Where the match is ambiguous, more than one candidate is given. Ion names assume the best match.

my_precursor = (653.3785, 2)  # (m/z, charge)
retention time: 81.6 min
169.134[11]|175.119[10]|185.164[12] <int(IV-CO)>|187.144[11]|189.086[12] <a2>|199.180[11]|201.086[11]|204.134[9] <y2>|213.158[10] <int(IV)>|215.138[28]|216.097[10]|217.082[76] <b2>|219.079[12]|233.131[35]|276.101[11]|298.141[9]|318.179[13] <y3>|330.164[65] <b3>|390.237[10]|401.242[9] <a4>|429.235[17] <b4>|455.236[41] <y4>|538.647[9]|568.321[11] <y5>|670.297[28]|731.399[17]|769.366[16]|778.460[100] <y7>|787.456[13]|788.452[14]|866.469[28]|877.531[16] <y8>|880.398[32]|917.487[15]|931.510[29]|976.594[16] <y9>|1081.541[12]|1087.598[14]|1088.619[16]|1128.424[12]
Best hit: SEIVVPLIHNGK 0.99
PTMs: none; Explained intensity: 49%; Cleavages seen: 8 of 11; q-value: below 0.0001; Source protein: Guanylate cyclase (B9G79_01920, A0A1Z3N4L6); Taxon: Bdellovibrio bacteriovorus; Residues the ladder does not order: S1-E2, P6-L7, G11-K12

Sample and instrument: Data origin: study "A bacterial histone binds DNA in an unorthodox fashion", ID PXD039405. Sample details: organism: Bdellovibrio bacteriovorus; material: cells; extract: whole cell extract; method: Q Exactive, HCD, 120 min gradient. Enzyme used for proteolysis: trypsin. The experiment used HCD for fragmentation.